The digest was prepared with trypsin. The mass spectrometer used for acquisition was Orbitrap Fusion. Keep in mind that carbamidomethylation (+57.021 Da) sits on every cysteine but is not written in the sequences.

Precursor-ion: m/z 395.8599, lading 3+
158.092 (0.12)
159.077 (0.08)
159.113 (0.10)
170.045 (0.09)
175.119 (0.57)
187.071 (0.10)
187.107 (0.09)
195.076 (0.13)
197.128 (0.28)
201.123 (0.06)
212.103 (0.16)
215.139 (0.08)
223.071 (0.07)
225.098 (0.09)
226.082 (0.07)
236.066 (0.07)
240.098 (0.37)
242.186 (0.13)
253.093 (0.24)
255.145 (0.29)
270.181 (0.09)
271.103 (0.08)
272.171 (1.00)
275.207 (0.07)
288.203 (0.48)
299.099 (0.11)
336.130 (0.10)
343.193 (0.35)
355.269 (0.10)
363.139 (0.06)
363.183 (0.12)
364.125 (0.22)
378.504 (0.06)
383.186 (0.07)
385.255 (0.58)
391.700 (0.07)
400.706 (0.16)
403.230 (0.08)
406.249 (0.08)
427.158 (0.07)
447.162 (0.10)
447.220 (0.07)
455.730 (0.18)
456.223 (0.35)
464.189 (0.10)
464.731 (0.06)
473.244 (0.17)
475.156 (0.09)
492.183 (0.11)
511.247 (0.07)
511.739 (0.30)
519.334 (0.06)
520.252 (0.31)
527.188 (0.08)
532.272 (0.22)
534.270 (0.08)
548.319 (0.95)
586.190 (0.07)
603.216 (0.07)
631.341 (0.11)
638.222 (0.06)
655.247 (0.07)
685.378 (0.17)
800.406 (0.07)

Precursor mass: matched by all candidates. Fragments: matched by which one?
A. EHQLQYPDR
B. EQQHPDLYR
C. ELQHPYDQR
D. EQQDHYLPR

(D)
Counting the matched b and y ions gives 1 for A, 4 for B, 1 for C and 9 for D.

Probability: 99%
Labelled peaks:
158.092 → y1-NH3+
175.119 → y1+
225.098 → internal DH-CO
240.098 → b2-H2O+
253.093 → internal DH
255.145 → y2-NH3+
272.171 → y2+
343.193 → y5++
385.255 → y3+
391.700 → y6-H2O++
400.706 → y6++
455.730 → y7-H2O++
456.223 → y7-NH3++
464.731 → y7++
520.252 → y8-NH3++
548.319 → y4+
685.378 → y5+
800.406 → y6+